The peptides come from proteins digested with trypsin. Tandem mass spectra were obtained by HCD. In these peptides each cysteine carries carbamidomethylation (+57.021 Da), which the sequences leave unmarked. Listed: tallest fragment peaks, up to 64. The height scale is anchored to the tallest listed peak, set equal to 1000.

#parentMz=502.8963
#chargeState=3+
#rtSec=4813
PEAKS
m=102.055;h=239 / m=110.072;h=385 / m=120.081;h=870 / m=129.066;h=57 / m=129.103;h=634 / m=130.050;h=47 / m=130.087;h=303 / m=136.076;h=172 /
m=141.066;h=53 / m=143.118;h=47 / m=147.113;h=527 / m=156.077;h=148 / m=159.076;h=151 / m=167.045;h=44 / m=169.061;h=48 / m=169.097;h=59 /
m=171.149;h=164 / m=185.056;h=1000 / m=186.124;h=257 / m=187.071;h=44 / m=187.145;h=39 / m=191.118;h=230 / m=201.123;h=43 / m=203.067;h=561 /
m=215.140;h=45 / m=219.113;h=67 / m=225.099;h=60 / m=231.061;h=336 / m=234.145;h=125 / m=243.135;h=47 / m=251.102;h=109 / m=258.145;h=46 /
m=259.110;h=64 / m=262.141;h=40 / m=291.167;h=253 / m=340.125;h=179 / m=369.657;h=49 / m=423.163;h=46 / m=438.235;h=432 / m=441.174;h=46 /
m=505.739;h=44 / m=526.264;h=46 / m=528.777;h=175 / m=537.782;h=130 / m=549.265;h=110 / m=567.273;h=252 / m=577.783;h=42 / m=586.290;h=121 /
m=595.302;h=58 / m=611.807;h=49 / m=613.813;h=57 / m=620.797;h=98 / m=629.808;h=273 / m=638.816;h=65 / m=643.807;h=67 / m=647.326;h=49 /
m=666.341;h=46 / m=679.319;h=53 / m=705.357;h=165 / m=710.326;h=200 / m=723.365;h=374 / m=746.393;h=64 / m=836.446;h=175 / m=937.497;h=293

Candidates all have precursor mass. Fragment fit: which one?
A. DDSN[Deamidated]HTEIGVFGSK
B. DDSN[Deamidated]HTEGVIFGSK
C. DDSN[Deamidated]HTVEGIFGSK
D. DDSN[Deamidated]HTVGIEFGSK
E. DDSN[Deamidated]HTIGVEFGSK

Selected: E, DDSN[Deamidated]HTIGVEFGSK. Matches (b and y ions) = 10 for A, 10 for B, 10 for C, 11 for D and 13 for E.

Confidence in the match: high
Labelled peaks:
| m/z | ion |
|---|---|
| 120.081 | imm F |
| 129.103 | y1-H2O |
| 203.067 | a2 |
| 147.113 | y1 |
| 438.235 | y4 |
| 110.072 | imm H |
| 723.365 | y7 |
| 231.061 | b2 |
| 130.087 | y1-NH3 |
| 937.497 | y9 |
| 629.808 | y12-H2O^2 |
| 291.167 | y3 |
| 567.273 | y5 |
| 102.055 | imm E |
| 340.125 | int. SN[Deamidated]H |
| 528.777 | y10-H2O^2 |
| 836.446 | y8 |
| 705.357 | y7-H2O |
| 537.782 | y10^2 |
| 234.145 | y2 |
| 586.290 | y11-H2O^2 |
| 549.265 | y5-H2O |
| 638.816 | y12^2 |
| 595.302 | y11^2 |
| 666.341 | y6 |
| 441.174 | int. SN[Deamidated]HT |
| 215.140 | int. TI |
| 187.145 | int. TI-CO |